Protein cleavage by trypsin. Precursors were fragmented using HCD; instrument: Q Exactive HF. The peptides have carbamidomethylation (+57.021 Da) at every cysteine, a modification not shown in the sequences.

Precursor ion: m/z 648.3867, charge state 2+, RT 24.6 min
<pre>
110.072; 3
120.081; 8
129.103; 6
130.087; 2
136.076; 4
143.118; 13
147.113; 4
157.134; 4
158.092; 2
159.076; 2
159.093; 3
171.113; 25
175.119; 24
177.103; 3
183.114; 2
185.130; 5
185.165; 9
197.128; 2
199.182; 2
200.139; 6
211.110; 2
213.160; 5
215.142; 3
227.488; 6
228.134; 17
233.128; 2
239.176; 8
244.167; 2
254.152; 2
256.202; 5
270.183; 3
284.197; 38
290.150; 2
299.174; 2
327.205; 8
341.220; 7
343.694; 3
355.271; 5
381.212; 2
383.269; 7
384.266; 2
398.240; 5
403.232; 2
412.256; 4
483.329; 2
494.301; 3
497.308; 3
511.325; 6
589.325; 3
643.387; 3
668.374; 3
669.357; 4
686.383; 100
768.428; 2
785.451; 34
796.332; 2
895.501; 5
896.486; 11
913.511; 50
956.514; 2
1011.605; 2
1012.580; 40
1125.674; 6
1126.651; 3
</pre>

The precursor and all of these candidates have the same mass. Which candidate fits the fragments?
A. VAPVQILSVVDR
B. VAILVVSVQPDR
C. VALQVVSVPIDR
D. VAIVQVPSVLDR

It's D: VAIVQVPSVLDR. b and y ions matched to peaks: 4 for A, 6 for B, 12 for C and 14 for D.

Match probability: 0.99
Peaks accounted for: y_1 (175.12), y_2 (290.15), y_3 (403.23), y_5 (589.33), y_6 (686.38), y_6^2+ (343.69), y_7 (785.45), y_8 (913.51), y_9 (1012.58), y_10 (1125.67), b_2 (171.11), b_3 (284.20), b_4 (383.27), b_5 (511.33), y_1-NH3 (158.09), y_6-H2O (668.37), y_6-NH3 (669.36), y_7-NH3 (768.43), y_8-H2O (895.50), y_8-NH3 (896.49), b_5-NH3 (494.30), a_2 (143.12), a_3 (256.20), a_4 (355.27), a_5 (483.33), internal AI-CO (157.13), internal AI (185.13), internal IV-CO (185.17), internal VP (197.13), internal VQ-CO (200.14), internal IV (213.16), internal VQ (228.13), internal VQV (327.21), internal IVQ (341.22), internal AIVQ (412.26)